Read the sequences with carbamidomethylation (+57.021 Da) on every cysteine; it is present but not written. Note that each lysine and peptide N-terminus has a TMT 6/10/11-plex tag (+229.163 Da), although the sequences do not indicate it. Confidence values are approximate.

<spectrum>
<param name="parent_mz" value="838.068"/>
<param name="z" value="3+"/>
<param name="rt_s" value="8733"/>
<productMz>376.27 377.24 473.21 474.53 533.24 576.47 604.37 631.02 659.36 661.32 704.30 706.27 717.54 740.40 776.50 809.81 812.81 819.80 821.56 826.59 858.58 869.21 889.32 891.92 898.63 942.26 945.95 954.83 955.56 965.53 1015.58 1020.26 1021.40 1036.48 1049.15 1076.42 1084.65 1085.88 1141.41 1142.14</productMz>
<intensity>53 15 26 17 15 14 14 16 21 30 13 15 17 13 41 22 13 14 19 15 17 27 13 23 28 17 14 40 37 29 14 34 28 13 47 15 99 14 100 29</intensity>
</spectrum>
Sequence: EMFSQLADLDDELDGMGAIGR
Estimated probability: 90%
Also possible: -
Calculated mass: 2511.1824 Da | Bonds covered: 10 of 20 | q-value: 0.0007 | Protein match: Microtubule-actin cross-linking factor 1, isoforms 1/2/3/4/5 (MACF1, Q9UPN3) | Neutral mass: 2511.182 Da
Matched peaks: 473.21 -> y5, 604.37 -> y6, 661.32 -> y7, 706.27 -> b4-H2O, 776.50 -> y8, 812.81 -> b12^2+, 869.21 -> b13^2+, 889.32 -> y9, 945.95 -> b15-H2O^2+, 954.83 -> b15^2+, 965.53 -> b6, 1020.26 -> b16^2+, 1036.48 -> b7, 1049.15 -> b17^2+, 1084.65 -> b18^2+, 1141.41 -> b19^2+

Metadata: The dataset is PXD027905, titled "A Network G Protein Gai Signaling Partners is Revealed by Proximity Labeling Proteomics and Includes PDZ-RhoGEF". Species: Homo sapiens. The study used BioID2 proximity labeling in intact cells to find proteins that selectively interact with the GTP-bound (active) form of Gαi1. Biotinylated proteins from cells expressing BioID2-tagged Gαi1 constructs, including a constitutively active mutant, were compared by TMT 10-plex quantitative proteomics. All conditions are multiplexed in one pooled, fractionated sample. The protein sample was treated with trypsin for digestion. Instrument: Orbitrap Fusion, CID. MS2 resolution: low (0.5 m/z tolerance).